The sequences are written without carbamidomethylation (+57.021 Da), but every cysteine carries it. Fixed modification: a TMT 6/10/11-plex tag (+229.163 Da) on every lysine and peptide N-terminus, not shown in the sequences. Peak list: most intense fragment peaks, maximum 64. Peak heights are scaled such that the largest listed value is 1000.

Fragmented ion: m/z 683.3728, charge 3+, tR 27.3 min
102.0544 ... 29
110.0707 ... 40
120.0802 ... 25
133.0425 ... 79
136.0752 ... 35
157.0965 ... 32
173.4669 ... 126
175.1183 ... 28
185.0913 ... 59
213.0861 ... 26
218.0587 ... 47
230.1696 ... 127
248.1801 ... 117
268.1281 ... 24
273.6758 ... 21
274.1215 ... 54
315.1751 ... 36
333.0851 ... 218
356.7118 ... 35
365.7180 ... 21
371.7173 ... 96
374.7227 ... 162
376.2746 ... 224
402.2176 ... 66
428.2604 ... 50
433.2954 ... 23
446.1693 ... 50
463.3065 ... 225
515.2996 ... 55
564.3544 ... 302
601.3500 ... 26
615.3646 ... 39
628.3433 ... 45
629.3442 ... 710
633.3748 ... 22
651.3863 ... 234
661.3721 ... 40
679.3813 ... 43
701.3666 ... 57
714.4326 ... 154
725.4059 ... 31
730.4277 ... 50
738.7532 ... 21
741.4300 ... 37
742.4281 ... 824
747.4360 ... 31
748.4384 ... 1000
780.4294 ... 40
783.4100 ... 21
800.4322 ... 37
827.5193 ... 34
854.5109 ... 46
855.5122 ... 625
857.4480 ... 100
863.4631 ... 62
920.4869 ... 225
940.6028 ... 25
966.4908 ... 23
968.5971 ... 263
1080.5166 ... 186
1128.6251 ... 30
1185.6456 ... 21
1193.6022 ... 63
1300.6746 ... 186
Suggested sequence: GDINILLCGDPSTSK, almost certain, 99%
Monoisotopic mass: 2047.1025 Da; Precursor error: -2.9 ppm; Intensity explained: 84%; Backbone bonds with an ion: 13 of 14; Protein match: DNA replication licensing factor MCM4 (CTHT_0057150, G0SCG6); Position in protein: 639-653
What each peak is:
* 748.4384 = y5
* 742.4281 = b5
* 629.3442 = b4
* 855.5122 = b6
* 564.3544 = y3
* 968.5971 = b7
* 651.3863 = y4
* 920.4869 = y7
* 463.3065 = y2
* 376.2746 = y1
* 333.0851 = int(CGD)
* 1080.5166 = y8
* 1300.6746 = b10
* 374.7227 = y5++
* 714.4326 = a5
* 230.1696 = intact tag
* 133.0425 = imm. C(cam)
* 402.2176 = b2
* 1193.6022 = y9
* 863.4631 = y6
* 185.0913 = int(PS)
* 515.2996 = b3
* 274.1215 = int(LC)
* 446.1693 = int(LCGD)
* 730.4277 = y5-H2O
* 218.0587 = int(CG)
* 827.5193 = a6
* 157.0965 = int(PS-CO)
* 725.4059 = b5-NH3
* 1128.6251 = b8
* 213.0861 = int(DP)
* 601.3500 = a4
* 940.6028 = a7
* 633.3748 = y4-H2O
* 273.6758 = y3-H2O++
* 1185.6456 = b9
* 365.7180 = y5-H2O++

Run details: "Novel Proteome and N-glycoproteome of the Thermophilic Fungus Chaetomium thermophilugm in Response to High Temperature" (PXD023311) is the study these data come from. The sample was sourced from Thermochaetoides thermophila. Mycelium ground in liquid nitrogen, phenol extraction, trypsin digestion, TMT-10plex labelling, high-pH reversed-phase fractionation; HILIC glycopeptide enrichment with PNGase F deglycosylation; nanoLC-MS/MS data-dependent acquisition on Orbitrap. Conditions of this sample: strain: CGMCC 3.17990; material: mycelium; medium: CCM medium; time: 3 days growth; temperature: 30, 50 and 55 °C mixed in one TMT set; fraction: 5. Cleavage enzyme: trypsin. Tandem mass spectra were obtained on Q Exactive Plus by means of HCD fragmentation.